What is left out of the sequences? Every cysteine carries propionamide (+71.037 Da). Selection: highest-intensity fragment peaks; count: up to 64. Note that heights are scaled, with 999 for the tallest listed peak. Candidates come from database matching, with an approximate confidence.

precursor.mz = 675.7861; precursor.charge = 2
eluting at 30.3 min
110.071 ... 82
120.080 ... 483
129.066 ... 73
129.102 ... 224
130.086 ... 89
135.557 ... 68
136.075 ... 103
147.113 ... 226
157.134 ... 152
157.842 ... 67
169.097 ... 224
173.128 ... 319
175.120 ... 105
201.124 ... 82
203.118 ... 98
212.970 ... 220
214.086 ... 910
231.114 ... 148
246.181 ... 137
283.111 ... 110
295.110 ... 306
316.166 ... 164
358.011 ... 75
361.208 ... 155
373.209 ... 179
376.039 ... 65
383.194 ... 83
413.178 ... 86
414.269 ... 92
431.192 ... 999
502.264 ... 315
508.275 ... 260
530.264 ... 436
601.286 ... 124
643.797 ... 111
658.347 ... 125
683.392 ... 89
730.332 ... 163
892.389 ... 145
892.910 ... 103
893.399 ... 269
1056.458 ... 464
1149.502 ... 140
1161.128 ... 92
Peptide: FM(ox)YYENNPEK
Conf.: 99%
Modifications: oxidation on M2 | Chemical formula: C61H83N13O20S | Monoisotopic mass: 1349.5598 Da | Matched intensity: 31% | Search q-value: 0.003 | From protein: Acyl-coenzyme A synthetase ACSM1, mitochondrial (ACSM1, Q9BEA2) | Position in protein: 429-438 | Species: Bos taurus | Precursor neutral mass: 1349.558 Da | Order not shown by the fragments: F1-M2, P8-E9
Labelled peaks:
120.080 Imm-F
129.102 y1-H2O
130.086 y1-NH3
136.075 Imm-Y
147.113 y1
231.114 b2-CH4SO
295.110 b2
373.209 y3
601.286 y5
730.332 y6
893.399 y7
1056.458 y8

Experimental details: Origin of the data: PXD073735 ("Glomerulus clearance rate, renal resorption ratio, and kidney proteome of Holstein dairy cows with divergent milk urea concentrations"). Sample origin: Bos taurus. Sample conditions: strain: German Holstein; material: kidney cortex and medulla; medium: total mixed ration, 15% crude protein. Proteins were proteolysed with trypsin. Tandem mass spectra were obtained on Q Exactive HF.